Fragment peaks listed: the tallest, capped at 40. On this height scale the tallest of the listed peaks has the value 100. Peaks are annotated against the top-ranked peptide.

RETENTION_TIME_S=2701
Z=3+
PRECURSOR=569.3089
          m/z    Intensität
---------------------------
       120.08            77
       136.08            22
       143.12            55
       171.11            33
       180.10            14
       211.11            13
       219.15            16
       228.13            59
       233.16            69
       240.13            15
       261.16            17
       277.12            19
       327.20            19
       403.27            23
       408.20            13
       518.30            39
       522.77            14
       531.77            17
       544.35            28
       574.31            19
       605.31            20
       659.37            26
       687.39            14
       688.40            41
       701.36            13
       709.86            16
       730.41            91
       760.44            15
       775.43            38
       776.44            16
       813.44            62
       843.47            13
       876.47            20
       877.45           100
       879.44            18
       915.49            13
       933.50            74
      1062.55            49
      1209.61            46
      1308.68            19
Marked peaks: {"y3 +AK(cam)K": 403.27, "y4 +D": 518.30, "y6 +GI": 688.40, "y7 +S": 775.43, "y8 +T": 876.47, "y9 +G": 933.50, "y10 +E": 1062.55, "y10^2": 531.77, "y11 +F": 1209.61, "y11^2": 605.31, "y12 +V": 1308.68, "b2 +AV": 171.11, "y9-H2O": 915.49, "y10-H2O^2": 522.77, "y13-H2O^2": 709.86, "a2": 143.12, "internal VQ": 228.13, "internal FE": 277.12, "internal VVQ": 327.20, "imm(F)": 120.08}
Match: AVVQVFEGTSGIDAK(cam)K, 55% / AVVQVFEGTSGIDAKK(cam), 15%
Too few site-determining ions to place the modification firmly.
Neutral mass: 1704.905 Da

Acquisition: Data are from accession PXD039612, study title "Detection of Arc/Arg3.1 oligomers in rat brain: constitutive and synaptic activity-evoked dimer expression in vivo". Organism: Rattus norvegicus. Peptides were produced with trypsin as the protease. Spectra from Orbitrap Exploris 480, fragmentation method HCD.